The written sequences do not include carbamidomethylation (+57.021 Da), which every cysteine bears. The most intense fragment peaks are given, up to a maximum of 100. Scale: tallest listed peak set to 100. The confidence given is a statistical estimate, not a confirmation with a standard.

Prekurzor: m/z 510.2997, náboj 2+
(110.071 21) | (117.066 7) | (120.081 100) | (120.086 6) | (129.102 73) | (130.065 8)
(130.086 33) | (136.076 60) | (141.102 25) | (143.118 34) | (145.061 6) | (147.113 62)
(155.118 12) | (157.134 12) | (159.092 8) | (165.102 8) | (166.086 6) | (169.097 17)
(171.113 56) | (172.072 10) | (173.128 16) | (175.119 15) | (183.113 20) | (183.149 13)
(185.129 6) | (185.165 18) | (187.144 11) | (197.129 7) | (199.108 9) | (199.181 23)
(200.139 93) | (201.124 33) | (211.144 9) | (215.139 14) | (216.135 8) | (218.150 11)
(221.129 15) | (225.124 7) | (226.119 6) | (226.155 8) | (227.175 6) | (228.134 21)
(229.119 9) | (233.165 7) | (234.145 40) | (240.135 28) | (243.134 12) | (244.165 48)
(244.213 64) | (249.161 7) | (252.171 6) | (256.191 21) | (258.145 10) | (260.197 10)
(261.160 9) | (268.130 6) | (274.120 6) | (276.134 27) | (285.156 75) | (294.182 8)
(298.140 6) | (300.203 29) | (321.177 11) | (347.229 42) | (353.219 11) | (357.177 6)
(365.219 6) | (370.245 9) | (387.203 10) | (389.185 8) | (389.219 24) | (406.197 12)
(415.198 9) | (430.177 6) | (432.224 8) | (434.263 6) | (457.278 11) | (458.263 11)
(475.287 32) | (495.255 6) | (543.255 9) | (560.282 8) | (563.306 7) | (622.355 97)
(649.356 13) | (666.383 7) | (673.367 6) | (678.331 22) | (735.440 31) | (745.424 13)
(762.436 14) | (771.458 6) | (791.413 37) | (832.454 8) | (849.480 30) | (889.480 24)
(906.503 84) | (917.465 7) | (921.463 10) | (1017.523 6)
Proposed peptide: LGNIFQLSK
Probability: 99%
Modified residues: none | Elemental formula: C47H78N12O13 | Theoretical neutral mass: 1018.5811 Da | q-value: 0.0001 | Neutral mass: 1018.585 Da
Ions assigned: 120.081 is Imm-F; 129.102 is y1-H2O; 130.086 is y1-NH3; 143.118 is a2; 147.113 is y1; 171.113 is b2; 216.135 is y2-H2O; 234.145 is y2; 268.130 is b3-NH3; 285.156 is b3; 347.229 is y3; 389.219 is internal-IFQ; 432.224 is internal-GNIF; 457.278 is y4-H2O; 458.263 is y4-NH3; 475.287 is y4; 622.355 is y5; 673.367 is b6; 735.440 is y6; 832.454 is y7-NH3; 849.480 is y7; 889.480 is y8-NH3; 906.503 is y8

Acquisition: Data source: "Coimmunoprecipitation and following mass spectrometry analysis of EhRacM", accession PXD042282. The sample originates from Entamoeba histolytica HM-1:IMSS. Proteolysis was carried out with trypsin. Analysis was carried out on Orbitrap Fusion Lumos.